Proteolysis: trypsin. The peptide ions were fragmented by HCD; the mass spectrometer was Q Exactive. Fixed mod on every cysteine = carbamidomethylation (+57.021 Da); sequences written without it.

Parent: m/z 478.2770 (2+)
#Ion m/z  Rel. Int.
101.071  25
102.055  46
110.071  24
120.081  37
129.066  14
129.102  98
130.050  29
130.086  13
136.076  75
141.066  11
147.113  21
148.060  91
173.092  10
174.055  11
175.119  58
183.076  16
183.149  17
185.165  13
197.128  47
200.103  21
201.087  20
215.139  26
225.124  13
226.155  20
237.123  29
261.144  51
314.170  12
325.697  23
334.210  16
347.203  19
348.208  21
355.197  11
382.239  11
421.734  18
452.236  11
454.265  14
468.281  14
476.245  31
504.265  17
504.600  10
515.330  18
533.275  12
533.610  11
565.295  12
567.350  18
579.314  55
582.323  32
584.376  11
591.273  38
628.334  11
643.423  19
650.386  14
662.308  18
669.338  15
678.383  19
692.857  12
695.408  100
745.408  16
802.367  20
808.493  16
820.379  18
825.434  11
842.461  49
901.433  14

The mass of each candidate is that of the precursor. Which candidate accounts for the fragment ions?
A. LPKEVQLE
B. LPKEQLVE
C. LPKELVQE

A

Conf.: 99%
Assignments: Q immonium at 101.071, E immonium at 102.055, y1-H2O at 130.050, y1 at 148.060, a2 at 183.149, y2 at 261.144, b6++ at 348.208, internal PKE at 355.197, y7++ at 421.734, internal PKEV at 454.265, b4 at 468.281, b5 at 567.350, internal PKEVQ at 582.323, b6-NH3 at 678.383, b6 at 695.408, y6 at 745.408, b7 at 808.493, y7-NH3 at 825.434, y7 at 842.461